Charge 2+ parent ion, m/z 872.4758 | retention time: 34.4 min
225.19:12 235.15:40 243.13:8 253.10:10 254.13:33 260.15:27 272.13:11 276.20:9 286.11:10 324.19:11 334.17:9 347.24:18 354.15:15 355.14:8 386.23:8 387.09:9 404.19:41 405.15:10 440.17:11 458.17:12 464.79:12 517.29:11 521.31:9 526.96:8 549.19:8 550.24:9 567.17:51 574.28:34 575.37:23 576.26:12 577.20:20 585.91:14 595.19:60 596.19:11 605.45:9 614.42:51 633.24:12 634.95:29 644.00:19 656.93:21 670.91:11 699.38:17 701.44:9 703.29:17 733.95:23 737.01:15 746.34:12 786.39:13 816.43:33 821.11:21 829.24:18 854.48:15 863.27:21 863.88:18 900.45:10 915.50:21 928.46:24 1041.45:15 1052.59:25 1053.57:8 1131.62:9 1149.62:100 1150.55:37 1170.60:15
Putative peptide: ATVADHPHVLEGIGSLK
Probability: 99%
Lower-ranked matches: none found
Calculated mass: 1742.9315 Da
Share of listed intensity explained: 68%
Cleavages seen: 14 of 16
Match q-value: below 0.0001
From protein: Putative phosphatase YkrA (ykrA, Q45494)
Organism: Bacillus subtilis
Measured neutral mass: 1742.937 Da
Residues the ladder does not order: A1-T2, L16-K17
What each peak is:
260.15	y2
347.24	y3
404.19	y4
517.29	y5
574.28	y6
703.29	y7
816.43	y8
915.50	y9
1052.59	y10
526.96	y10^2+
1149.62	y11
644.00	y12^2+
701.44	y13^2+
737.01	y14^2+
786.39	y15^2+
272.13	b3
458.17	b5
595.19	b6
829.24	b8
928.46	b9
1041.45	b10
1170.60	b11
585.91	b11^2+
614.42	b12^2+
243.13	y2-NH3
386.23	y4-H2O
1131.62	y11-H2O
254.13	b3-H2O
440.17	b5-H2O
577.20	b6-H2O
567.17	a6
900.45	a9
863.27	precursor-H2O^2+
405.15	y4 M+1
596.19	b6 M+1
1053.57	y10 M+1
1150.55	y11 M+1

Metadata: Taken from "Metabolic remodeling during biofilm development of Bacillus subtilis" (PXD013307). The sample is from Bacillus subtilis subsp. subtilis NCIB 3610 = ATCC 6051 = DSM 10. Experimental condition: strain: NCIB 3610; material: pellicle biofilm cells; time: 32 h. For digestion, trypsin was used. Dissociation method: HCD. Low-resolution MS/MS; allow 0.5 m/z on fragment masses.